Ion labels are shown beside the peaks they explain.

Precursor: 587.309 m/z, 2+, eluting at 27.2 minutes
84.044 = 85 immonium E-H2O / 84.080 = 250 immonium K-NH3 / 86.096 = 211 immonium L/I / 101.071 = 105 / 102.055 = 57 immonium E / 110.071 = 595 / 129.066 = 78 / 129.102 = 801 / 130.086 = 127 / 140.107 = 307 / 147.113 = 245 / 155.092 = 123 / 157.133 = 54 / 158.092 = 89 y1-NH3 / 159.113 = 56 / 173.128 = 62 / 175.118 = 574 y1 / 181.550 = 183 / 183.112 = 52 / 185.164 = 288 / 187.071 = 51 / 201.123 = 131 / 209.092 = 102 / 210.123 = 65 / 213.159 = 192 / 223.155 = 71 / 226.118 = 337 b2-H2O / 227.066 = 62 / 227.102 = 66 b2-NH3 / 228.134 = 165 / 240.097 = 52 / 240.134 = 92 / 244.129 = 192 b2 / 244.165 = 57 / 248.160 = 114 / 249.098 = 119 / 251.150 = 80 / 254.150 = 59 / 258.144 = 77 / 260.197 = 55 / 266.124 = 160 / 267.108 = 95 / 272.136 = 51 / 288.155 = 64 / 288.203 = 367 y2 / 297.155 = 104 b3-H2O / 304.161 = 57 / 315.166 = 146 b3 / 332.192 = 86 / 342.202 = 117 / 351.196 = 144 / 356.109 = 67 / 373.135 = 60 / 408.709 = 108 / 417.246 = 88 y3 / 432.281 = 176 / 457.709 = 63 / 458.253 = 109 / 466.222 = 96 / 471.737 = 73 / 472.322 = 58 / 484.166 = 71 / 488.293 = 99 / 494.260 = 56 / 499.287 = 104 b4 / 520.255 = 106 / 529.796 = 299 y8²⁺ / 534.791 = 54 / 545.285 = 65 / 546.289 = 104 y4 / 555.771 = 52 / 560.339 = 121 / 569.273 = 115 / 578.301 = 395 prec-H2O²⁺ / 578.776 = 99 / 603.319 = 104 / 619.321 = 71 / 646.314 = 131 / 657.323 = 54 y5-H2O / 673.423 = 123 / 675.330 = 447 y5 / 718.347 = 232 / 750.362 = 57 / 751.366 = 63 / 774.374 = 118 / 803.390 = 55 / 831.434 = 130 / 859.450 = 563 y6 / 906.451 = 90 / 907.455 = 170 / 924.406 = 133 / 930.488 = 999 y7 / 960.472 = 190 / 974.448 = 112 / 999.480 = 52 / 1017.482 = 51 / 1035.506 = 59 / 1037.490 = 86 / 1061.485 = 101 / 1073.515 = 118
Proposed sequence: DKAK[Propionyl]EEELR [0.90]
PTMs: propionylation on K4; Theoretical neutral mass: 1172.6037 Da; Measured neutral mass: 1172.603 Da

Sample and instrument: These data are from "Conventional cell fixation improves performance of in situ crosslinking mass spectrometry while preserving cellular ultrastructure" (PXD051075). Species in the dataset: Escherichia coli and Homo sapiens. Conditions of this sample: strain: A549; material: cells; treatment: 4% formaldehyde fixation; dose: 1 mM labeling reagent; time: 30 min labeling; medium: Ham's F-12K with 10% FBS. Digestion: trypsin. How were the spectra acquired? On Orbitrap Eclipse, using HCD.